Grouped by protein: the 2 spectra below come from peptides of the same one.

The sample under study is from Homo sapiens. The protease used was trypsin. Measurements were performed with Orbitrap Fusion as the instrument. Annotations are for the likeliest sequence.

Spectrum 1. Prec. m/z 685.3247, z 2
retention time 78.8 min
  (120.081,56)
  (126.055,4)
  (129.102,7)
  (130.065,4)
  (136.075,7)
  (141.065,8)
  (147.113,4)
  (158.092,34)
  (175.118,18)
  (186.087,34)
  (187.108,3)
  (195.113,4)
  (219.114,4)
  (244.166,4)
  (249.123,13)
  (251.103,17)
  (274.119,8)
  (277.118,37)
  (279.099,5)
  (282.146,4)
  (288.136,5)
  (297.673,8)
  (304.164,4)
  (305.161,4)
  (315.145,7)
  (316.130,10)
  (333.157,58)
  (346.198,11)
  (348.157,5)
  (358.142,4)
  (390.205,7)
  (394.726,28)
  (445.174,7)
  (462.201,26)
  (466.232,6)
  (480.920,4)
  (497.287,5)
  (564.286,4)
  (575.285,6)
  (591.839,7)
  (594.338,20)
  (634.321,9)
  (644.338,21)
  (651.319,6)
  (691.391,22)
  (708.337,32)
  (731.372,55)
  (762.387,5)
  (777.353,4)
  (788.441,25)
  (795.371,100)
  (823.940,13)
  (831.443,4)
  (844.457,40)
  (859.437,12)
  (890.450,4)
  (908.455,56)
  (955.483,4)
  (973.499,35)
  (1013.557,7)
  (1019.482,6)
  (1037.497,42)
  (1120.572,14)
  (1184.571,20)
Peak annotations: 120.081: immonium F, 158.092: a2, 175.118: y1, 186.087: b2, 219.114: internal AF, 249.123: internal FE-CO, 277.118: internal FE, 304.164: y2, 305.161: a3, 315.145: b3-H2O, 316.130: b3-NH3, 333.157: b3, 348.157: internal AFE, 390.205: internal FEI, 445.174: b4-NH3, 462.201: b4, 564.286: y4, 575.285: b5, 644.338: y6-CH4SO, 651.319: y5, 708.337: y6, 731.372: y7-CH4SO, 777.353: y7-H2O, 795.371: y7, 844.457: y8-CH4SO, 890.450: y8-H2O, 908.455: y8, 973.499: y9-CH4SO, 1019.482: y9-H2O, 1037.497: y9, 1120.572: y10-CH4SO, 1184.571: y10
Best match: NAFEISGSM[+15.9949]IER
P(correct): 99%
Alternatives: none
Further peaks fit a co-eluting peptide: DYEPPSPSPAPGAPPPPPQR [z=3] - 279.099: b2, 497.287: y4, 594.338: y5, 691.391: y6, 788.441: y7, 1013.557: y10

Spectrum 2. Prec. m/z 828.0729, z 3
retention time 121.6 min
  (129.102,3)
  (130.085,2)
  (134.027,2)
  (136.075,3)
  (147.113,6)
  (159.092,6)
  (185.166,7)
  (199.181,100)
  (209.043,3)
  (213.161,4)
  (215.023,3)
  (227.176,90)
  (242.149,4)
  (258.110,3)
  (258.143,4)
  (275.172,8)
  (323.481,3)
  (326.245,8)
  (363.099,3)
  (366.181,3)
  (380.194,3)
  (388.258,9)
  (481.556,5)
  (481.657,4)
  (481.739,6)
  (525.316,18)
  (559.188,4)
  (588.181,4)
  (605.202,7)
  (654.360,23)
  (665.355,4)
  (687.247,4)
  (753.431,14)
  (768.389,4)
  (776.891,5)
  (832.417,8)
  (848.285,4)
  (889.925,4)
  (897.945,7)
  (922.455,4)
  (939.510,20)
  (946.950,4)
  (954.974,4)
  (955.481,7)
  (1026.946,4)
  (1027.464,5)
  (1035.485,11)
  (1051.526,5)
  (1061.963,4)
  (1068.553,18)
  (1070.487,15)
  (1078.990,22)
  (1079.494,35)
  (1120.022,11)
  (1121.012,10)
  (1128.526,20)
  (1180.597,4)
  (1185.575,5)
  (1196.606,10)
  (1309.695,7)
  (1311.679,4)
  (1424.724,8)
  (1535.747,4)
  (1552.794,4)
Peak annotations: 129.102: y1-H2O, 130.085: y1-NH3, 147.113: y1, 159.092: immonium W, 185.166: internal LV-CO, 199.181: a2, 213.161: internal LV, 227.176: b2, 242.149: internal LQ, 258.110: internal QE, 258.143: y2-NH3, 275.172: y2, 326.245: b3, 363.099: internal SC[+58.0055]N, 366.181: internal VEH, 380.194: internal EHL, 388.258: y3, 525.316: y4, 654.360: y5, 753.431: y6, 768.389: y12-NH3++, 776.891: y12++, 832.417: y13-NH3++, 897.945: y14++, 939.510: y7, 954.974: y15++, 955.481: y15++ M+1, 1035.485: y16++, 1051.526: y8-NH3, 1068.553: y8, 1070.487: y17-NH3++, 1078.990: y17++, 1079.494: y17++ M+1, 1120.022: y18-NH3++, 1128.526: y18++, 1196.606: y9, 1309.695: y10, 1424.724: y11, 1535.747: y12-NH3, 1552.794: y12
Best match: ILVSC[+58.0055]NNQQDLQEWVEHLQK
P(correct): 99%
Alternatives: none

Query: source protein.
Rho guanine nucleotide exchange factor 7 (ARHGEF7, Q14155).

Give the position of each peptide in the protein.
NAFEISGSMIER (544-555), ILVSCNNQQDLQEWVEHLQK (556-575).

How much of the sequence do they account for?
4%, that is 32 of 803 residues.